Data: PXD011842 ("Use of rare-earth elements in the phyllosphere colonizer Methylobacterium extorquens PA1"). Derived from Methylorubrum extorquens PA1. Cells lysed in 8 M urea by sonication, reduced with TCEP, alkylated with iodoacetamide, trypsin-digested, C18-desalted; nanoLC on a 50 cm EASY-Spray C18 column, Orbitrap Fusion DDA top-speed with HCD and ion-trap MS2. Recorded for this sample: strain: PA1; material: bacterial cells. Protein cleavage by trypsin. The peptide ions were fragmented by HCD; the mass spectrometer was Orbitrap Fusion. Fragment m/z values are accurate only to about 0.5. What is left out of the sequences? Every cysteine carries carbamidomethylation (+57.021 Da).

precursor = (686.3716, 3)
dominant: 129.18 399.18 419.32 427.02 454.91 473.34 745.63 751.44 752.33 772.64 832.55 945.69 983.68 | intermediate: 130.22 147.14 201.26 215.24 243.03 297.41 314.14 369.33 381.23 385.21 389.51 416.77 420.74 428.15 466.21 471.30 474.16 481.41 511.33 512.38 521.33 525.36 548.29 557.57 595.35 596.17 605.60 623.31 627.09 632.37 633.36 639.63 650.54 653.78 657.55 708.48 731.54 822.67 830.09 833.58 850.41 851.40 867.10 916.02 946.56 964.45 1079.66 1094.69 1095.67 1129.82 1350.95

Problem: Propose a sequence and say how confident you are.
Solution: NAKPALIEAADLVTEMGSVK
Certainty: 0.98

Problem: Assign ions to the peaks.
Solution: 454.91 = b9²⁺; 751.44 = y7; 419.32 = b8²⁺; 129.18 = y1-H2O; 147.14 = y1; 314.14 = b3; 850.41 = y8; 521.33 = y5; 595.35 = b6; 708.48 = b7; 481.41 = b10-H2O²⁺; 1094.69 = b11; 632.37 = y6-H2O; 548.29 = b11²⁺; 653.78 = b13²⁺; 851.40 = y8 iso1

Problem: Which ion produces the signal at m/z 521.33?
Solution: The m/z 521.33 peak is y5, meaning the last 5 residues (MGSVK), charge 1+.

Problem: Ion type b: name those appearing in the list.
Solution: b3, b6, b7, b8, b9, b11 and b13.

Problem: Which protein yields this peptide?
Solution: Corrinoid adenosyltransferase (cobO, A0AAX3WIY0), residues 166 to 185 (not unique: other genes encoding it, 1).